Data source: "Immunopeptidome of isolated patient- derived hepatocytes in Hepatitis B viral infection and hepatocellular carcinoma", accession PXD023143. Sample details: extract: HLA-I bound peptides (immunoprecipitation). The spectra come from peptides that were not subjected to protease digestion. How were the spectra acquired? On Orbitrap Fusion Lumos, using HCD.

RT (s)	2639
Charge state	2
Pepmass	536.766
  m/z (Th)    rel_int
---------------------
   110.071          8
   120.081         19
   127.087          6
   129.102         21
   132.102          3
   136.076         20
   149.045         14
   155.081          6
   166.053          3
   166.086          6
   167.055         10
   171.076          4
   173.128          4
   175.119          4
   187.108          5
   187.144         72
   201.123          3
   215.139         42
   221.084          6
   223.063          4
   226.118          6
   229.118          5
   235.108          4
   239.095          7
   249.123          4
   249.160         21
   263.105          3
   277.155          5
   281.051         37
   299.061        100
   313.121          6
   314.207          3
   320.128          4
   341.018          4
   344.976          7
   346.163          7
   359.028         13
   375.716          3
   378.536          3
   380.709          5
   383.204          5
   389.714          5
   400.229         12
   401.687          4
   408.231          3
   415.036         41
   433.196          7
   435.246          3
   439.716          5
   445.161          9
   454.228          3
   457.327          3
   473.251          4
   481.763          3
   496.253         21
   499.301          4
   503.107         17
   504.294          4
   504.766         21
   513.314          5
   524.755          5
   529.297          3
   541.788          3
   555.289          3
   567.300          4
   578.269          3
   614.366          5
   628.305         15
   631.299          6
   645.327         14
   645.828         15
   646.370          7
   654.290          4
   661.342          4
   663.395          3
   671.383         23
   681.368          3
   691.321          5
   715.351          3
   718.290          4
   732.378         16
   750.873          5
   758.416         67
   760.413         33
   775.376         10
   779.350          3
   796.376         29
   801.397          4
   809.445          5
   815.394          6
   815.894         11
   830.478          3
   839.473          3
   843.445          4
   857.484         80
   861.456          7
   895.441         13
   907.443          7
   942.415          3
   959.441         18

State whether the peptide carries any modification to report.
Yes. Mods: oxidation on M8.

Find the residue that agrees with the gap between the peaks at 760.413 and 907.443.
Measured gap 147.030 versus residue mass 147.035: a match to methionine (M) with oxidation.

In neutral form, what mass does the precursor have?
Neutral mass: 1071.517 Da; formula: (m/z − 1.00728) × 2.

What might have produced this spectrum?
{"IYARAANM(+15.99)F": "99%"}

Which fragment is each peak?
* 120.08 = immonium F
* 136.08 = immonium Y
* 166.09 = y1+
* 249.12 = y2-CH4SO+
* 249.16 = a2+
* 277.16 = b2+
* 313.12 = y2+
* 380.71 = b7++
* 454.23 = b8++
* 504.29 = b4+
* 504.77 = precursor-CH4SO++
* 646.37 = b6+
* 661.34 = y6-CH4SO+
* 732.38 = y7-CH4SO+
* 760.41 = b7+
* 779.35 = y7-NH3+
* 796.38 = y7+
* 843.45 = b8-CH4SO+
* 895.44 = y8-CH4SO+
* 907.44 = b8+
* 942.42 = y8-NH3+
* 959.44 = y8+